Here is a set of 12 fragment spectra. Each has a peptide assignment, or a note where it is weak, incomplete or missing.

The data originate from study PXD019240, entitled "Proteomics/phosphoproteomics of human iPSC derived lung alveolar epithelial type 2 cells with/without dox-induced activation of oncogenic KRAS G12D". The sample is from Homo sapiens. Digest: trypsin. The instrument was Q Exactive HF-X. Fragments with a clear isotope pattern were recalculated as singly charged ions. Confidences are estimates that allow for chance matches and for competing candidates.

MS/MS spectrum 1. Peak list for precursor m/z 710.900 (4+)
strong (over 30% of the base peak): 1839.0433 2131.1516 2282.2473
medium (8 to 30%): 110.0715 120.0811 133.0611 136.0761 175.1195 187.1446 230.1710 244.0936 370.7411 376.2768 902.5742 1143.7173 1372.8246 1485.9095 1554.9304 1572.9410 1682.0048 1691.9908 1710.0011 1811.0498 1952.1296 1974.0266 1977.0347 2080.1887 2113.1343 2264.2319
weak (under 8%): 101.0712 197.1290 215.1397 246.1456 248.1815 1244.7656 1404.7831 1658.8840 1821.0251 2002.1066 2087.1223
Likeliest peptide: (tmt)-K(tmt)LSDLQTQLSHEIQSDVLTIN [99%]
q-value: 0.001
Protein: DNA-directed RNA polymerase II subunit RPB3 (POLR2C, P19387)
Identified fragments:
imm(Q)	101.07
imm(H)	110.07
y(1)	133.06
int. LT-CO	187.14
int. LT-H2O	197.13
int. LT	215.14
whole tag	230.17
y(2)	246.15
b(4)	902.57
b(6)	1143.72
b(7)	1244.77
b(8)	1372.82
b(9)	1485.91
b(10)-H2O	1554.93
b(10)	1572.94
a(11)	1682.00
b(11)-H2O	1691.99
b(11)	1710.00
a(12)	1811.05
b(12)-H2O	1821.03
b(12)	1839.04
b(13)	1952.13
b(14)	2080.19
b(16)-H2O	2264.23
b(16)	2282.25

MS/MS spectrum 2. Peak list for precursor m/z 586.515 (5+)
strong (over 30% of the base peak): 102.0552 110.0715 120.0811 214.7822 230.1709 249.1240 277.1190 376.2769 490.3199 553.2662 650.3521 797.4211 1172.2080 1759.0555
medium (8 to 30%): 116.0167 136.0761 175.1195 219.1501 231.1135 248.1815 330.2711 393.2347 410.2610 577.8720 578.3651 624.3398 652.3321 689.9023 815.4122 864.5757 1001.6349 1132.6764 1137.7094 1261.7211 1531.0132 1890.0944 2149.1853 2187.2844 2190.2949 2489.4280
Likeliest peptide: (tmt)-YC(cam)VEEEEK(tmt)AAEMHK(tmt)MK(tmt) [99%]
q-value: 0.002
Protein: General transcription factor II-I (GTF2I, P78347)
Identified fragments:
imm(E)	102.06
imm(H)	110.07
imm(Y)	136.08
whole tag	230.17
y(1)	376.28
b(1)	393.23
b(2)	553.27
a(3)	624.34
b(3)	652.33
y(3)	864.58
y(4)	1001.63
y(5)	1132.68
y(6)	1261.72
y(10)	1890.09

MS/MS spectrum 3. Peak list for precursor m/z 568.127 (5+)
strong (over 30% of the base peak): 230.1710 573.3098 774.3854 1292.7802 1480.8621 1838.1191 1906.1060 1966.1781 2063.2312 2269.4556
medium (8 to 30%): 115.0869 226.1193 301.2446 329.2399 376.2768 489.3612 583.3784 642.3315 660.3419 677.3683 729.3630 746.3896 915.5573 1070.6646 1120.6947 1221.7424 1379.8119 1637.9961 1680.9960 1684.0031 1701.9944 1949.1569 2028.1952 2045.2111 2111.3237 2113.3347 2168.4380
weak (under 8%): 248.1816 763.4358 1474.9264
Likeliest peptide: (tmt)-VEDSNPQK(tmt)TSATK(tmt)NC(cam)LK(tmt) [99%]
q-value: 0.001
Protein: Thymocyte nuclear protein 1 (THYN1, Q9P016)
Identified fragments:
int. PQ	226.12
whole tag	230.17
a(1)	301.24
b(1)	329.24
y(1)	376.28
y(2)	489.36
b(3)	573.31
int. PQK(tmt)	583.38
b(4)-H2O	642.33
b(4)	660.34
a(5)	746.39
y(4)	763.44
b(5)	774.39
y(5)	1120.69
y(6)	1221.74
y(7)	1292.78
y(8)	1379.81
y(9)	1480.86
y(10)	1838.12
y(11)-NH3	1949.16
y(11)	1966.18
y(12)-H2O	2045.21
y(12)	2063.23

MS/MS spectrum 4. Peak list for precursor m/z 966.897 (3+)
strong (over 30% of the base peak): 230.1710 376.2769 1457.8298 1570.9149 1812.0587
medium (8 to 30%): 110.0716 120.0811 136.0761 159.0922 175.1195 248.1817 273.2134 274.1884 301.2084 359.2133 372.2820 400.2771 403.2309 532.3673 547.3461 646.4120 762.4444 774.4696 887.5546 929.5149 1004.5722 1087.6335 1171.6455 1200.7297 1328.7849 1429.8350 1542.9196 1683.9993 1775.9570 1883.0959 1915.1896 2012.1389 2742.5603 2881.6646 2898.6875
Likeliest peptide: (tmt)-EIEELK(tmt)QELIQAEIQNGVK(tmt) [99%]
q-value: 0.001
Protein: Aminoacyl tRNA synthase complex-interacting multifunctional protein 1 (AIMP1, Q12904)
Identified fragments:
whole tag	230.17
b(1)	359.21
y(1)	376.28
y(3)	532.37
y(4)	646.41
y(5)	774.47
y(6)	887.55
y(8)	1087.63
b(6)	1200.73
b(7)	1328.78
a(8)	1429.84
b(8)	1457.83
a(9)	1542.92
b(9)	1570.91
b(10)	1684.00
b(11)	1812.06
b(12)	1883.10
b(13)	2012.14
precursor	2898.69

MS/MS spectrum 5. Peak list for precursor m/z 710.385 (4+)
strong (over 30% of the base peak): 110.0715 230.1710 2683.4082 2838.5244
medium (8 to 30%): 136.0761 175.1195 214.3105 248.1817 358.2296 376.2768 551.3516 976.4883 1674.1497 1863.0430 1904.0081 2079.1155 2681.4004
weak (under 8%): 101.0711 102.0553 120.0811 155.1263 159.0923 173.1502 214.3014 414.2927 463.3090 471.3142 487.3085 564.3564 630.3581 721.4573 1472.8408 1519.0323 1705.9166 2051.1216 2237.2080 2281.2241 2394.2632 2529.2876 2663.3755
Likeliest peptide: (tmt)-QIC(cam)K(tmt)SWK(tmt)EDSEWQASLR [90%]
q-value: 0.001
Protein: SH2 domain-containing protein 4A (SH2D4A, Q9H788)
Identified fragments:
imm(Q)	101.07
imm(E)	102.06
imm(W)	159.09
y(1)	175.12
whole tag	230.17
b(1)	358.23
b(2)	471.31
y(8)	976.49
b(9)	1863.04
a(11)	2051.12
b(11)	2079.12
precursor	2838.52

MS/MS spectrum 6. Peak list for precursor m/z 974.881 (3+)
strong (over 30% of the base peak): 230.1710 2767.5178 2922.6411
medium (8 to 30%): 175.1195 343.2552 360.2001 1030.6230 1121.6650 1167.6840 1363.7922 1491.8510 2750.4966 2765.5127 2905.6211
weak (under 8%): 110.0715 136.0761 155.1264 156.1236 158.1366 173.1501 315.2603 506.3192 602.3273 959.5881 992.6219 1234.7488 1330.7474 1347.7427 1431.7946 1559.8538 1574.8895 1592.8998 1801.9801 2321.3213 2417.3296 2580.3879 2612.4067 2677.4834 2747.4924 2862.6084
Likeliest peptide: (tmt)-LYK(tmt)EELEQTYHAK(tmt)LENAR [99%]
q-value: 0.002
Protein: Lamin-B1 (LMNB1, P20700)
Identified fragments:
imm(H)	110.07
imm(Y)	136.08
y(1)	175.12
whole tag	230.17
a(1)	315.26
b(1)	343.26
y(3)	360.20
b(2)	506.32
y(5)	602.33
y(6)	959.59
b(4)	992.62
y(7)	1030.62
b(5)	1121.67
y(8)	1167.68
b(6)	1234.75
y(9)	1330.75
b(7)	1363.79
y(10)	1431.79
b(8)	1491.85
y(11)	1559.85
b(9)-H2O	1574.89
b(9)	1592.90
y(13)	1801.98
b(13)	2321.32
y(16)	2417.33
y(17)	2580.39
b(16)	2677.48
precursor	2922.64

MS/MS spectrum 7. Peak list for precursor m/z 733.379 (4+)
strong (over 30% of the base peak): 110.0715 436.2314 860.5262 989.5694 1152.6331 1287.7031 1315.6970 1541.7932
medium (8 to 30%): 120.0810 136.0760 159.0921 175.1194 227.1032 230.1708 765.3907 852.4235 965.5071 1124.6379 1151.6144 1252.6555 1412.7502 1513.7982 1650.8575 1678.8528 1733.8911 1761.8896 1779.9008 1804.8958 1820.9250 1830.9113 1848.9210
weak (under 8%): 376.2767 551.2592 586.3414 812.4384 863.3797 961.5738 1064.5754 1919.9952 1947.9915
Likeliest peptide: (tmt)-SK(tmt)ADEYYPEHTSVLSTIDFGGR [99%]
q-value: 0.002
Protein: Rho GTPase-activating protein 5 (ARHGAP5, Q13017)
Identified fragments:
imm(H)	110.07
imm(F)	120.08
imm(Y)	136.08
y(1)	175.12
int. PE	227.10
whole tag	230.17
y(4)	436.23
y(5)	551.26
y(7)	765.39
y(8)	852.42
b(4)	860.53
a(5)	961.57
y(9)	965.51
b(5)	989.57
y(10)	1064.58
a(6)	1124.64
y(11)	1151.61
b(6)	1152.63
y(12)	1252.66
a(7)	1287.70
b(7)	1315.70
b(8)	1412.75
a(9)	1513.80
b(9)	1541.79
a(10)	1650.86
b(10)	1678.85
b(11)-H2O	1761.89
b(11)	1779.90
b(12)-H2O	1848.92
b(13)-H2O	1947.99

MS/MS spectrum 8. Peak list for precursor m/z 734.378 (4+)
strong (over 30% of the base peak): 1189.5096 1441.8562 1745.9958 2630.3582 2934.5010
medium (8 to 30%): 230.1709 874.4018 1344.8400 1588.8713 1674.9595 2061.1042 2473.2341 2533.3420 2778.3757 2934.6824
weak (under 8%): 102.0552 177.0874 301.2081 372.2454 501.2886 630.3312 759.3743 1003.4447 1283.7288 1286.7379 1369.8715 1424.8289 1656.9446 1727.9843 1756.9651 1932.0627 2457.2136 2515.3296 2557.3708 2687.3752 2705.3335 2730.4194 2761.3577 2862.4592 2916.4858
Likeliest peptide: (tmt)-AEEPM(ox)ATEPAPAGAPGDLGSQPPAAK(tmt) [45%]; or (tmt)-SNVGK(tmt)GNIDGNVSC(cam)SENLVANTAR [10%]
More than one peptide fits the precursor and some of the fragments.
Identified fragments, taking the likeliest candidate:
imm(E)	102.06
whole tag	230.17
b(1)	301.21
b(6)	874.40
y(20)	2061.10
precursor	2934.50

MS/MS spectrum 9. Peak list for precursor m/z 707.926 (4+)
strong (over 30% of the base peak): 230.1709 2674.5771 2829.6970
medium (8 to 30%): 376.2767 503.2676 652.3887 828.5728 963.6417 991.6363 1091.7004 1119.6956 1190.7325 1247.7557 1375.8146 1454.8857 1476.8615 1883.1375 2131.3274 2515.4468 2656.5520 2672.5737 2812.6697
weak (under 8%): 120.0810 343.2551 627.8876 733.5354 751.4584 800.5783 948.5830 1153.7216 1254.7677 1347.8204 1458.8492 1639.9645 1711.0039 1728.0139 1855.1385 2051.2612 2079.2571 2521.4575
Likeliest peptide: (tmt)-GSEPVPEK(tmt)K(tmt)LEPVVFEK(tmt) [90%]
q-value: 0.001
Protein: Stromal membrane-associated protein 2 (SMAP2, Q8WU79)
Identified fragments:
imm(F)	120.08
whole tag	230.17
y(1)	376.28
b(3)	503.27
y(3)	652.39
y(4)	751.46

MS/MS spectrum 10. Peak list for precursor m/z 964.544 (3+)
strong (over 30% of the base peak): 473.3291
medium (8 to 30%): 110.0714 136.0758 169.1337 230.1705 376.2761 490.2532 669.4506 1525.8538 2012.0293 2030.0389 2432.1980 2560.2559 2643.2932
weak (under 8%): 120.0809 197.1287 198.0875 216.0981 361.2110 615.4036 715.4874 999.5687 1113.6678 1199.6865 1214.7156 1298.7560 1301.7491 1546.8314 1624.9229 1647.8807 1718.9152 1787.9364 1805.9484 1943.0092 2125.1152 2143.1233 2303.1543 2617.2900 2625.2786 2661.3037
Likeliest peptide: (tmt)-MEPPASK(tmt)VPEVPTAPATDAAPK(tmt) [90%]
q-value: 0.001
Protein: Septin-9 (SEPTIN9, Q9UHD8)
Identified fragments:
whole tag	230.17
b(1)	361.21
y(1)	376.28
y(2)	473.33
b(2)	490.25
y(4)	615.40
y(8)	999.57
b(7)	1199.69
b(8)	1298.76

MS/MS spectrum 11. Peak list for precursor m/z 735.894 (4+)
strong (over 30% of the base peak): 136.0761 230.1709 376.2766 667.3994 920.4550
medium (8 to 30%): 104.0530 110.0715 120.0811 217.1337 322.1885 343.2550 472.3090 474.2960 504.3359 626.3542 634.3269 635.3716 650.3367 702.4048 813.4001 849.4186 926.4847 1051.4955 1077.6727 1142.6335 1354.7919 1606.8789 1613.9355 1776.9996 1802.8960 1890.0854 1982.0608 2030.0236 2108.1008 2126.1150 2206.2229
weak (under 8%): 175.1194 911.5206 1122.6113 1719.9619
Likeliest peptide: (tmt)-LMC(cam)TNAMIYNK(tmt)PETIYYK(tmt) [99%]
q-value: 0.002
Protein: Bromodomain-containing protein 7 (BRD7, Q9NPI1)
Identified fragments:
imm(M)	104.05
imm(Y)	136.08
whole tag	230.17
b(1)	343.26
y(1)	376.28
int. NK(tmt)	472.31
b(2)	474.30
b(3)	634.33
int. YNK(tmt)	635.37
y(17)++++	650.34
y(3)	702.40
b(5)	849.42
b(6)	920.46
b(7)	1051.50
y(7)	1142.63
y(9)	1613.94
y(10)	1777.00
y(11)	1890.09
y(14)	2206.22

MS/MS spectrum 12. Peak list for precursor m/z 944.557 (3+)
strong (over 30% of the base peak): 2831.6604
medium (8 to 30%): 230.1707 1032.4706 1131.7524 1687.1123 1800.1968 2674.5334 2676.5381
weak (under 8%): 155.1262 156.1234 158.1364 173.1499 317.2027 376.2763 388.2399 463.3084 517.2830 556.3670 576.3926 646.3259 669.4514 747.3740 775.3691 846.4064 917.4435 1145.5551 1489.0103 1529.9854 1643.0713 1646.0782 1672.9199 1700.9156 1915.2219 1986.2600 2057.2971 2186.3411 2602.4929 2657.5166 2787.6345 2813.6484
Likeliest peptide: (tmt)-SAEEEAADLPTK(tmt)PTK(tmt)ISK(tmt) [99%]
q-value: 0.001
Protein: PEST proteolytic signal-containing nuclear protein (PCNP, Q8WW12)
Identified fragments:
whole tag	230.17
b(1)	317.20
y(1)	376.28
b(2)	388.24
y(2)	463.31
b(3)	517.28
int. PTK(tmt)	556.37
y(3)	576.39
b(4)	646.33
int. LPTK(tmt)	669.45
a(5)	747.37
b(5)	775.37
b(6)	846.41
b(7)	917.44
b(8)	1032.47
y(6)	1131.75
b(9)	1145.56
y(7)	1489.01
a(12)	1672.92
y(9)	1687.11
b(12)	1700.92
y(10)	1800.20
y(11)	1915.22
y(12)	1986.26
y(13)	2057.30
y(14)	2186.34
precursor	2831.66